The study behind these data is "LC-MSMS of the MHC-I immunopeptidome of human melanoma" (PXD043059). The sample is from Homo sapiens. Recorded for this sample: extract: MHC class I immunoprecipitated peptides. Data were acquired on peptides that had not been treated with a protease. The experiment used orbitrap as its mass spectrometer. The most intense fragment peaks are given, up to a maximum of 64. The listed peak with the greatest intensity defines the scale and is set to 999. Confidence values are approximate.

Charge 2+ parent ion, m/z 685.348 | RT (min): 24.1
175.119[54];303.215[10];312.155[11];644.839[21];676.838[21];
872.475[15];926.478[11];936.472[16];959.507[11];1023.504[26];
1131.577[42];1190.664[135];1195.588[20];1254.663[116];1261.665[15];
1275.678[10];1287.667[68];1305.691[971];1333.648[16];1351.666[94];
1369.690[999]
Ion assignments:
y1: 175.119
y2: 303.215
b3-H2O: 312.155
p-NH3++: 676.838
y7-NH3: 936.472
y8-NH3: 1023.504
b10-CH4SO: 1131.577
y10-CH4SO: 1190.664
b10: 1195.588
y10: 1254.663
p: 1369.690
Interpretation: DTISPYSRM[Oxidation]KR
Est. probability: 90%
Mods: oxidation on M9 | Chemical formula: C57H96N18O19S | Backbone bonds with an ion: 3 of 10 | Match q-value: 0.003 | Protein: Sphingolipid delta(4)-desaturase DES1 (DEGS1, O15121) | Protein positions: 304-314 | Taxon: Homo sapiens